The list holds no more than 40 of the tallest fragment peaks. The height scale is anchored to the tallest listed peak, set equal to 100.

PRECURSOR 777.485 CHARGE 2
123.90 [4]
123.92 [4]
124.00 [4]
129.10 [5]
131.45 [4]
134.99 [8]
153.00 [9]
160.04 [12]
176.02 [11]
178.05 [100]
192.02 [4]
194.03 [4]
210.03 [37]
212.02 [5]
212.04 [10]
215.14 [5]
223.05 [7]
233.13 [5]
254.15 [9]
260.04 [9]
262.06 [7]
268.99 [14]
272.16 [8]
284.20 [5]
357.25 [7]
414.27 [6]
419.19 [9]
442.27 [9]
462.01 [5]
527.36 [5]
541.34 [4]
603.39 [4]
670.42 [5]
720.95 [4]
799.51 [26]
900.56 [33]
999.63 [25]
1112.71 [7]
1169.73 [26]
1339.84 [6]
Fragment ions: 603.39 = y6, 799.51 = y8, 900.56 = y9, 999.63 = y10, 1112.71 = y11, 1169.73 = y12, 1339.84 = y14, 670.42 = y14^2, 720.95 = y15^2, 215.14 = b2, 272.16 = b3, 442.27 = b5, 129.10 = y1-H2O, 254.15 = b3-H2O, 414.27 = a5, 284.20 = int(LGL)
Proposed sequence: ITGLGLVTPVGTGLKK [99%]
Formula: C71H128N18O20 | Observed mass: 1552.955 Da | Specificity: one end was not made by the enzyme | Order not fixed by the main ion series: P9-V10, G11-K16

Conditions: organism=Candidatus Kuenenia stuttgartensis. Cell extract of the anammox bacterium Kuenenia stuttgartiensis strain CSTR1 was separated by size exclusion chromatography into 0.5 mL fractions. Each fraction and the crude extract were analysed by shotgun proteomics to map protein elution profiles. French press lysis, SEC (Superdex 200, 100 mM ammonium bicarbonate), GAPDH internal standard, DTT/IAA, trypsin digestion, C18 desalting, nano-LC-MS/MS on Orbitrap Fusion, 60 min gradient. The sample: run type: fraction series; strain: CSTR1; material: cell extract; extract: size exclusion fraction F17 (0.5 mL); fraction: F17. The sample was digested using trypsin. Fragmentation was carried out by HCD, with Orbitrap Fusion as the instrument.